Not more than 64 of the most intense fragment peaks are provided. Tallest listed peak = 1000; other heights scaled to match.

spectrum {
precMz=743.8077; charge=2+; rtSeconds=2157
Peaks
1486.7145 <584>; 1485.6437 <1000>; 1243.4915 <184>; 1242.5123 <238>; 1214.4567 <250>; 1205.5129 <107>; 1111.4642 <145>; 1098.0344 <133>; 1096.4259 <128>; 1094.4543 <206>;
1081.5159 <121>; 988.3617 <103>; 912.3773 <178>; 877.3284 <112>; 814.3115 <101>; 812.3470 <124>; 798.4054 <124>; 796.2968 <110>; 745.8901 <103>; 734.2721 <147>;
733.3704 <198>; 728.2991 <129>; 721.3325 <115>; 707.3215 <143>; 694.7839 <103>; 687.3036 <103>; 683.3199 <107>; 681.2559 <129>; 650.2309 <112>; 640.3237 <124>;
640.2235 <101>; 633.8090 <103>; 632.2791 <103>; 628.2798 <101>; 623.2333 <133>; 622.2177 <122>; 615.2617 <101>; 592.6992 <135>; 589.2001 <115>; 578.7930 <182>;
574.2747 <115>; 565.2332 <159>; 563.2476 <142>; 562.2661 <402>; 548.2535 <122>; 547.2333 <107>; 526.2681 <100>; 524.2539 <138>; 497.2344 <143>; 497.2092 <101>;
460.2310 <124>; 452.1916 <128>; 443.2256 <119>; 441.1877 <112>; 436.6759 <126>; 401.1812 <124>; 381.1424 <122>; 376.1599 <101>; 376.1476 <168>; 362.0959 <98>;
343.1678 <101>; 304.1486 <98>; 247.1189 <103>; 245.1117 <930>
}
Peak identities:
m/z 245.1117: y2+
m/z 376.1476: y3+
m/z 497.2092: b4+
m/z 681.2559: b6-H2O+
m/z 912.3773: b8+
m/z 1094.4543: b11-NH3+
m/z 1111.4642: b11+
m/z 1242.5123: b12+
Possible identities: {"YDFASDNVAGAMPE": "70%", "something else": "30%"}

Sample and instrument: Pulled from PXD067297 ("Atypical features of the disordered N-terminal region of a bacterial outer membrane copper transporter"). Sample: Caulobacter vibrioides NA1000. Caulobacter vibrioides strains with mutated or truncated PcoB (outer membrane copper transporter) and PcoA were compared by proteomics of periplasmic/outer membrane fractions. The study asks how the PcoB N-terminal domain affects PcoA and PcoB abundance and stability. Sample conditions: strain: NA1000; medium: PYE. Digestion enzyme: trypsin. MS/MS acquired on timsTOF Pro.